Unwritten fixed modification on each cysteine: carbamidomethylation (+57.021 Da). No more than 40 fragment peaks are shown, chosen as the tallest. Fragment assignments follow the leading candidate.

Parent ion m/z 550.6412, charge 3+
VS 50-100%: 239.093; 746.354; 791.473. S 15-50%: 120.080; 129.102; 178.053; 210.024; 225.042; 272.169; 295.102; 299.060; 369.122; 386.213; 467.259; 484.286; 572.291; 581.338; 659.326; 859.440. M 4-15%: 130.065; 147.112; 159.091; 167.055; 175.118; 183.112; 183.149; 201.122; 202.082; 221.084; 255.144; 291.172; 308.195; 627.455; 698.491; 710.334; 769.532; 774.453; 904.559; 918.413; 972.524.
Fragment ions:
175.118: y1
272.169: y2
386.213: y3
572.291: y4
659.326: y5
746.354: y6
859.440: y7
972.524: y8
484.286: b5
581.338: b6
291.172: b6 2+
791.473: b8
904.559: b9
255.144: y2-NH3
183.112: b2-NH3
467.259: b5-NH3
774.453: b8-NH3
201.122: int(LS)
308.195: int(PPL)
159.091: imm W
Candidates, best first:
* KALGNPPLLSSWNPR	99%
Molecular formula: C75H120N22O20; Theoretical neutral mass: 1648.9049 Da; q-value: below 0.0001; Order taken from the database: K1-N5

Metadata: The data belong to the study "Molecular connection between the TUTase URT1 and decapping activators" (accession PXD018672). Sample species: Arabidopsis thaliana. Digestion was done with trypsin.